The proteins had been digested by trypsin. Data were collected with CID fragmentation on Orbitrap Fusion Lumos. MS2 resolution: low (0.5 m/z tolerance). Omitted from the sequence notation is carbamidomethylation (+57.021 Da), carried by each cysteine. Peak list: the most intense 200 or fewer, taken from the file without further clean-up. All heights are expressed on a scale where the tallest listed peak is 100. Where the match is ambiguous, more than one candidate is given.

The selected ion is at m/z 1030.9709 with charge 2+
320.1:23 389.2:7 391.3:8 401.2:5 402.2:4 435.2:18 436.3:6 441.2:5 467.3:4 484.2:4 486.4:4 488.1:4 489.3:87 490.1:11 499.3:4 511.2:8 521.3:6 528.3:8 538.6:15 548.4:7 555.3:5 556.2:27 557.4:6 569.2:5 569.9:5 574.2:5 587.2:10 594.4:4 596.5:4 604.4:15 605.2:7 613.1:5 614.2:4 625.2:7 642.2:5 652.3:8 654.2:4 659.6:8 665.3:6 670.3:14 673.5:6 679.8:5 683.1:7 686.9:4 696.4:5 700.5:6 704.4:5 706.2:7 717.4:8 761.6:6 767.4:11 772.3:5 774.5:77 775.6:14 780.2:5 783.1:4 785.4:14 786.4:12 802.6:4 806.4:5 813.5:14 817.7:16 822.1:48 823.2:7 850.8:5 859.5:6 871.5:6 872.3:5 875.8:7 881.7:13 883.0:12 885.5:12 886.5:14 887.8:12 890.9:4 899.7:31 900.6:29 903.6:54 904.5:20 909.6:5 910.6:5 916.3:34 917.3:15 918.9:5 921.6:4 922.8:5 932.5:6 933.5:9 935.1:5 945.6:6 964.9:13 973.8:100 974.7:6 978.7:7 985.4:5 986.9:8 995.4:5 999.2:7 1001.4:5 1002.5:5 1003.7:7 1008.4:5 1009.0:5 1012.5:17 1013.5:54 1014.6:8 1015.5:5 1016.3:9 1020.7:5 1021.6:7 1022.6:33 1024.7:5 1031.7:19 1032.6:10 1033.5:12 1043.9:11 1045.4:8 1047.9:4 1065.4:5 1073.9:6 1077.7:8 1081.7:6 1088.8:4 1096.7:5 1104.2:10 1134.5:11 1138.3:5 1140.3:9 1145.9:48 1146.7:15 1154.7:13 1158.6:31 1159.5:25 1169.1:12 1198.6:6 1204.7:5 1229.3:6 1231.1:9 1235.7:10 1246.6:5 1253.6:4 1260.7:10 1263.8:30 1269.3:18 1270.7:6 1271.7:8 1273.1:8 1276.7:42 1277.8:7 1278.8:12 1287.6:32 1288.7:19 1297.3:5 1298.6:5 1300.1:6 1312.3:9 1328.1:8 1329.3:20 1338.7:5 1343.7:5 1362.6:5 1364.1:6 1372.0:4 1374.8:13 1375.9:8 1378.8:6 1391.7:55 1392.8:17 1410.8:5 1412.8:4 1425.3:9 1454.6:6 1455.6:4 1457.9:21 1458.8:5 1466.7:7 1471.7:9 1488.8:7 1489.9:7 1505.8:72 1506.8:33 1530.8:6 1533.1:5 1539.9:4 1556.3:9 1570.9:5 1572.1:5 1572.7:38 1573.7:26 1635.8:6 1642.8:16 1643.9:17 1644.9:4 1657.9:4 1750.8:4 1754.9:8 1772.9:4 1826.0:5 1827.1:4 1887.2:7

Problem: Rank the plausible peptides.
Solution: {"DFGVHNDMLEEGLDSLNR": "99%"}

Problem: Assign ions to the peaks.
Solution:
489.3 y4
604.4 y5
717.4 y6
774.5 y7
903.6 y8
1145.9 y10
1276.7 y11
1391.7 y12
1505.8 y13
1642.8 y14
822.1 y14++
973.8 y17++
320.1 b3
556.2 b5
670.3 b6
785.4 b7
916.3 b8
1158.6 b10
1287.6 b11
1457.9 b13
1572.7 b14
1772.9 b16
885.5 y8-H2O
886.5 y8-NH3
1488.8 y13-NH3
401.2 b4-H2O
652.3 b6-H2O
767.4 b7-H2O
1012.5 b9-NH3
1754.9 b16-H2O
391.3 a4
528.3 a5
490.1 y4 13C
605.2 y5 13C
775.6 y7 13C
904.5 y8 13C
917.3 b8 13C
1146.7 y10 13C
1159.5 b10 13C
1277.8 y11 13C
1288.7 b11 13C
1392.8 y12 13C
1458.8 b13 13C
1489.9 y13-NH3 13C
1506.8 y13 13C
1573.7 b14 13C
1643.9 y14 13C

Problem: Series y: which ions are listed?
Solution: y4, y5, y6, y7, y8, y10, y11, y12, y13, y14 and y17.

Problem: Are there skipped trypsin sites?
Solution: No missed cleavages.

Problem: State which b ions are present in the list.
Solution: b3, b5, b6, b7, b8, b10, b11, b13, b14 and b16.

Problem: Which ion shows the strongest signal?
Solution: That peak, m/z 973.8, is y17++: the last 17 residues (FGVHNDMLEEGLDSLNR), charge 2+.